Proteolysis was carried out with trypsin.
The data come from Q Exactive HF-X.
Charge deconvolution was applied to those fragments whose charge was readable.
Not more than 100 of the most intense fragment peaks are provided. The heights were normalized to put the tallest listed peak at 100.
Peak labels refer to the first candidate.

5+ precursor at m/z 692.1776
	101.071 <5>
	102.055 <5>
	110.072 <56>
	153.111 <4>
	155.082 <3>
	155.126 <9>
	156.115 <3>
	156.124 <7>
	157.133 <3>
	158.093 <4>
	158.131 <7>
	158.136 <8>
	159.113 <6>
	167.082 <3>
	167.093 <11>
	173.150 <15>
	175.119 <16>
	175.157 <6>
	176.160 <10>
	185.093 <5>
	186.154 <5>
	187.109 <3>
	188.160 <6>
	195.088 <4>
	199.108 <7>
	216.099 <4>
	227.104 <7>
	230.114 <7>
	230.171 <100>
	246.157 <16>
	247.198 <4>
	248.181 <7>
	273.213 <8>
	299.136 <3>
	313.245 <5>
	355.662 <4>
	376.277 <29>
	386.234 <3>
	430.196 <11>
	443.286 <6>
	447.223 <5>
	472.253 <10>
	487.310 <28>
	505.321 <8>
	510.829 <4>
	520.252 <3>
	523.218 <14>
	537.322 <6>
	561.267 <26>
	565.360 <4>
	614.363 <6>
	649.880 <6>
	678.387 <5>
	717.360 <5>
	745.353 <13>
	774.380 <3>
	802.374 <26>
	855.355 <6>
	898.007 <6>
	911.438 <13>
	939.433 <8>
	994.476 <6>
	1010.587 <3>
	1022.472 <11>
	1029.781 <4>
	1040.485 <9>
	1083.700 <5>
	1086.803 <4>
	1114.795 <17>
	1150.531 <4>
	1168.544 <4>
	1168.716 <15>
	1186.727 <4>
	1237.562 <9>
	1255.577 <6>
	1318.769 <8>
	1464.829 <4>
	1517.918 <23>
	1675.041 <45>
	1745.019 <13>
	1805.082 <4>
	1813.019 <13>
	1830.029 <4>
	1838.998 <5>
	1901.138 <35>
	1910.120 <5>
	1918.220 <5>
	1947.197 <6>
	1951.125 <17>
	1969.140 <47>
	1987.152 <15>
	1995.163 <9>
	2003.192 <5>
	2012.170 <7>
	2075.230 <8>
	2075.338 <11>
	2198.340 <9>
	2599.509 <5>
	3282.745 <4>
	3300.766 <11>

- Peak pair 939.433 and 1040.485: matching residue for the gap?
  They sit 101.052 apart, and that matches threonine (T) (residue mass 101.048).

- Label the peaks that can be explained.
  376.277 [y1 +K[TMT6plex]] | 505.321 [y2 +E] | 510.829 [y5^2+ +GTK[TMT6plex]] | 1675.041 [y9] | 1901.138 [y11 +PE] | 447.223 [b2 +[TMT6plex]-GC[Carbamidomethyl]] | 561.267 [b3 +N] | 745.353 [b5 +PS] | 802.374 [b6 +G] | 939.433 [b7 +H] | 1040.485 [b8 +T] | 1168.544 [b9 +Q] | 1255.577 [b10 +S] | 487.310 [y2-18] | 1022.472 [b8-18] | 1150.531 [b9-18] | 1237.562 [b10-18] | 717.360 [a5] | 774.380 [a6] | 911.438 [a7] | 299.136 [int. NPS] | 101.071 [imm(Q)] | 102.055 [imm(E)] | 110.072 [imm(H)] | 230.171 [whole tag]

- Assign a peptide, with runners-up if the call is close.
  [TMT6plex]-GC[Carbamidomethyl]NPSGHTQSVTTPEPAK[TMT6plex]EGTK[TMT6plex]EK[TMT6plex]
Reliability: very strong
Lower-ranked matches: none found

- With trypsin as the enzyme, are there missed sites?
  Cleavage was missed after K18 and K22, for a total of 2.

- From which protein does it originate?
  Breast carcinoma-amplified sequence 1 (BCAS1, O75363), residues 342 to 365.

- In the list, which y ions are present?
  y1, y2, y5, y9 and y11.

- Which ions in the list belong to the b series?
  b2, b3, b5, b6, b7, b8, b9 and b10.